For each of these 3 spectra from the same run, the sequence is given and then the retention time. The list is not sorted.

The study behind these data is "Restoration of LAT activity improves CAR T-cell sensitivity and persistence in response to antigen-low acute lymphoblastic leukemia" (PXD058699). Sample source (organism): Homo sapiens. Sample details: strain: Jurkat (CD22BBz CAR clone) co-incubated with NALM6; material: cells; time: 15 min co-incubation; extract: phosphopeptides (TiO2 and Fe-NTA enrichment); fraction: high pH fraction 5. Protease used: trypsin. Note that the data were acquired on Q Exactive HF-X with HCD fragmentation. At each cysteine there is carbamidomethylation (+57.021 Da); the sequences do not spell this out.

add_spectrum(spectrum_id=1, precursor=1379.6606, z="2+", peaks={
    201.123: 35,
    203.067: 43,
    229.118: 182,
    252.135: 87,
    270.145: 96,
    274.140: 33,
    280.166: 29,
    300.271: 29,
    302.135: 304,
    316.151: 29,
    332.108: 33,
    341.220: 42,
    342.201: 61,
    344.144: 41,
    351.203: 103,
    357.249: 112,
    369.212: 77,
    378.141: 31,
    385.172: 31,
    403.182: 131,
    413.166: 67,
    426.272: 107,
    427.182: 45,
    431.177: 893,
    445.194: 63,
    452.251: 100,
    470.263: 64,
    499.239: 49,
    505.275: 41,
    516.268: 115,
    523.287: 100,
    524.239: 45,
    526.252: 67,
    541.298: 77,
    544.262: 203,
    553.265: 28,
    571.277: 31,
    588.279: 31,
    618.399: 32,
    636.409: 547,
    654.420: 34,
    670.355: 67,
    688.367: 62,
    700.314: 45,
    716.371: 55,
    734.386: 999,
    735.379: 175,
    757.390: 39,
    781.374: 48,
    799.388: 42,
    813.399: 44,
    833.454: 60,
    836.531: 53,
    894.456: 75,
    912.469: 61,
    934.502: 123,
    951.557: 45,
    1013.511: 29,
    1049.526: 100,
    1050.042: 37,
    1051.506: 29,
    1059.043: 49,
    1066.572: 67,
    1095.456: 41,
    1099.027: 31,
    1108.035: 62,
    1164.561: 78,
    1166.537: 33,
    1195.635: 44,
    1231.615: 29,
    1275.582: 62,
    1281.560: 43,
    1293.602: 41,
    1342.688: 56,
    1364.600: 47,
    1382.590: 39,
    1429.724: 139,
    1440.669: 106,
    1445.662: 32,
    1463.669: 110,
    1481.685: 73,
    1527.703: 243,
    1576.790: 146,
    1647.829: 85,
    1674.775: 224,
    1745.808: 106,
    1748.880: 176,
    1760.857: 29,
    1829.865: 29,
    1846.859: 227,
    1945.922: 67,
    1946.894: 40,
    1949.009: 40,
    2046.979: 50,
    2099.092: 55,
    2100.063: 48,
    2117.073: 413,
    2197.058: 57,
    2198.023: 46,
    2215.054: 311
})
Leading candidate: SDVEIPATVTAFSFEDDTVPLS[Phospho]PLK
Est. probability: 99%
Explained peaks:
TV internal 201.123
b2 203.067
VE internal 229.118
PAT-H2O internal 252.135
PAT internal 270.145
a3 274.140
b3 302.135
DTV internal 316.151
DDT internal 332.108
VEI internal 342.201
DVE internal 344.144
y3 357.249
PATV internal 369.212
PLS[Phospho] internal 378.141
a4 403.182
b4-H2O 413.166
y4-H3PO4 426.272
b4 431.177
PATVT internal 470.263
a5 516.268
b5-H2O 526.252
PATVTA internal 541.298
b5 544.262
PLS[Phospho]PL internal 588.279
y6-H3PO4 636.409
y6-H2O 716.371
y6 734.386
b8 813.399
y7 833.454
y8-H3PO4 836.531
b9-H2O 894.456
b9 912.469
y8 934.502
y9-H3PO4 951.557
b10 1013.511
y9 1049.526
y20-H3PO4^2 1059.043
y10-H3PO4 1066.572
y20-H2O^2 1099.027
y20^2 1108.035
y10 1164.561
y11-H3PO4 1195.635
b12 1231.615
y11-H2O 1275.582
y11 1293.602
y12-H3PO4 1342.688
y13-H3PO4 1429.724
y12 1440.669
y13 1527.703
y14-H3PO4 1576.790
y15-H3PO4 1647.829
y14 1674.775
y15 1745.808
y16-H3PO4 1748.880
y16 1846.859
y17 1945.922
y18-H3PO4 1949.009
y18 2046.979
y20-H3PO4 2117.073
y20-H2O 2197.058
y20-NH3 2198.023
y20 2215.054
Recorded at 124.1 min

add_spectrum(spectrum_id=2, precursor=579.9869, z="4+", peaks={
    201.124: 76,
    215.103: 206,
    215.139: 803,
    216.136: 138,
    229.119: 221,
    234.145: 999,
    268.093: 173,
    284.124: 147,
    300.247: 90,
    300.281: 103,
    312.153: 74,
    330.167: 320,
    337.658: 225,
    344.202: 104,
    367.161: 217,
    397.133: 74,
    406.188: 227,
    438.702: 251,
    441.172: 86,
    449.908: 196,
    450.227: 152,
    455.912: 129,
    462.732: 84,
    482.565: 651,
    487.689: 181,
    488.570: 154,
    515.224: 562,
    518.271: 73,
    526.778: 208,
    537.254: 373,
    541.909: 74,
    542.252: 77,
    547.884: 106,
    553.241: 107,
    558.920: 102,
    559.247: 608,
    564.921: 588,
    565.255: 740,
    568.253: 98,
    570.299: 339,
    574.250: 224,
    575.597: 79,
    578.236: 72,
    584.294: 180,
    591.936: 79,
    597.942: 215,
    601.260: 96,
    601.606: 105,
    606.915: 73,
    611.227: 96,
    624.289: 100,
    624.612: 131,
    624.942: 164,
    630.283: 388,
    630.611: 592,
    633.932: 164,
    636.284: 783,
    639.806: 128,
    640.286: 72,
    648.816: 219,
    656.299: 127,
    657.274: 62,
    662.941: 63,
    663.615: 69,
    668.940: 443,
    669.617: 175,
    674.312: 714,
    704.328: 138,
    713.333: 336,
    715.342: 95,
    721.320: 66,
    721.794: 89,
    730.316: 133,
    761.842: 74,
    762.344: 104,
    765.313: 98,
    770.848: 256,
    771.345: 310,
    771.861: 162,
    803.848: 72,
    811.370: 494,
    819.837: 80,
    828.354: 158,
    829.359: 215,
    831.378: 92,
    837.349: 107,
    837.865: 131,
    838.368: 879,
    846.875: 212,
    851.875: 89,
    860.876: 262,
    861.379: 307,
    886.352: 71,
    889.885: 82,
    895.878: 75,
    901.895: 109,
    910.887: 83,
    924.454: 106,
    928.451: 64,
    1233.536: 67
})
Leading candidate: TLDVS[Phospho]T[Phospho]DEEDKIHHSSESK
Est. probability: 98%
Explained peaks:
b2 215.139
y2-H2O 216.136
y2 234.145
b3-H2O 312.153
b3 330.167
y6^2 337.658
y7^2 406.188
HSSE internal 441.172
y8^2 462.732
y9-NH3^2 518.271
y9^2 526.778
y5 537.254
y10^2 584.294
y11-H2O^2 639.806
y11^2 648.816
y6-H2O 656.299
y6 674.312
y12-H2O^2 704.328
y12^2 713.333
y13-H2O^2 761.842
y13-NH3^2 762.344
y13^2 770.848
y13^2 iso1 771.345
y7 811.370
y8 924.454
Recorded at 38.1 min

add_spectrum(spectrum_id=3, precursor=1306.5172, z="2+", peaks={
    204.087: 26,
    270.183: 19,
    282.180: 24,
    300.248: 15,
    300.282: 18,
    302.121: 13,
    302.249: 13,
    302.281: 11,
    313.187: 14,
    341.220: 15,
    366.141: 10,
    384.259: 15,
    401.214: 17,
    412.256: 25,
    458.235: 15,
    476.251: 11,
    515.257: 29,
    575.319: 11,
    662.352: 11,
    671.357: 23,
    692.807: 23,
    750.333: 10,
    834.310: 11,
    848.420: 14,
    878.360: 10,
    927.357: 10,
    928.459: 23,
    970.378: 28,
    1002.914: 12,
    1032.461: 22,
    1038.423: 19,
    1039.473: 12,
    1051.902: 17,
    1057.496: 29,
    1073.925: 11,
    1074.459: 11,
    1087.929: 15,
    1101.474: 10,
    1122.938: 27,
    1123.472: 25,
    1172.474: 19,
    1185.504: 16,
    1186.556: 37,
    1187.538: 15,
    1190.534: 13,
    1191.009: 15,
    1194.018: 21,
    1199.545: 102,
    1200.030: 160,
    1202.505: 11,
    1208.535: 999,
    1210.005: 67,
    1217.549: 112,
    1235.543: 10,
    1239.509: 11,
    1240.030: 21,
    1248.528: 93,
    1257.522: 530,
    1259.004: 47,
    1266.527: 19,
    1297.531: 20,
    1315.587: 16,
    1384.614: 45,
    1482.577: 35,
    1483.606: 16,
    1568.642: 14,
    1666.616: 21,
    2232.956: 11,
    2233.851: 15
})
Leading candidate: GLVAAYSGES[Phospho]DS[Phospho]EEEQERGGPER
Est. probability: 98%
Explained peaks:
b3 270.183
b4 341.220
a5 384.259
y3 401.214
b5 412.256
y4 458.235
y5 515.257
b6 575.319
b7 662.352
y6 671.357
y12-H3PO4^2 692.807
b9 848.420
y8 928.459
y17-H3PO4^2 970.378
b11-H3PO4 1032.461
y18-H3PO4^2 1051.902
y9 1057.496
y20-H3PO4^2 1122.938
y21-H3PO4^2 1172.474
y10 1186.556
prec-H3PO4^2 1257.522
y11 1315.587
y12-H3PO4 1384.614
y12 1482.577
y14-H3PO4 1666.616
Recorded at 59.8 min